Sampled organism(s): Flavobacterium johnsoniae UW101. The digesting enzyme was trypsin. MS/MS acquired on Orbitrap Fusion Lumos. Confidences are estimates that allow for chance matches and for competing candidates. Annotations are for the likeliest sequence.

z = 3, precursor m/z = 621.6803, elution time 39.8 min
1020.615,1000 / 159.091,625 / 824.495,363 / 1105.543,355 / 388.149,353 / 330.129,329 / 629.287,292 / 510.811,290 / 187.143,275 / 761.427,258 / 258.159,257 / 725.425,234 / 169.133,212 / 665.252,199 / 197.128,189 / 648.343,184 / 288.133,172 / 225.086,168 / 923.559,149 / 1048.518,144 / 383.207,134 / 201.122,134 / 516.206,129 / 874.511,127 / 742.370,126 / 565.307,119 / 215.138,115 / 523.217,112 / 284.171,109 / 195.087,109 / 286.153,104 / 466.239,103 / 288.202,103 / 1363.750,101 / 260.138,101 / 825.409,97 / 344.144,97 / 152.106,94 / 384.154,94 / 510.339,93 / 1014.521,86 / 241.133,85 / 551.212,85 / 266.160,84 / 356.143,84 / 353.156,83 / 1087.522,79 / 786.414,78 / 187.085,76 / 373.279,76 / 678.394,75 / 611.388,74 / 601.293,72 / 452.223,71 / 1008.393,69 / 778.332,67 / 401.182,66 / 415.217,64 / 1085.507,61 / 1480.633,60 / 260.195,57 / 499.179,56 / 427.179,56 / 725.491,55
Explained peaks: y2 +IK = 260.195 | y3 +I = 373.279 | y3^2+ = 187.143 | y4 +H = 510.339 | y5 +T = 611.388 | y6 +N = 725.425 | y7 +V = 824.495 | y8 +V = 923.559 | y9 +P = 1020.615 | y9^2+ = 510.811 | y12 +DDI = 1363.750 | b2 +LT = 215.138 | b2-H2O = 197.128 | b3-H2O = 383.207 | b7-H2O = 825.409 | internal-VDD = 330.129 | internal-DDI = 344.144 | internal-NTH = 353.156 | internal-WVD = 401.182 | internal-VNTH = 452.223 | internal-NTHI = 466.239 | internal-WVDD = 516.206 | internal-PVVNTH = 648.343 | immonium W = 159.091
Suggested sequence: LTWVDDIPVVNTHIIK - confident
Mods: none | Monoisotopic mass: 1862.0302 Da | Mass error: -6.0 ppm | Intensity explained: 49% | Bond coverage: 10 of 15 | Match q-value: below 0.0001 | Protein: Transcription termination factor-like protein (Fjoh_2202, A5FHT9) | Precursor neutral mass: 1862.019 Da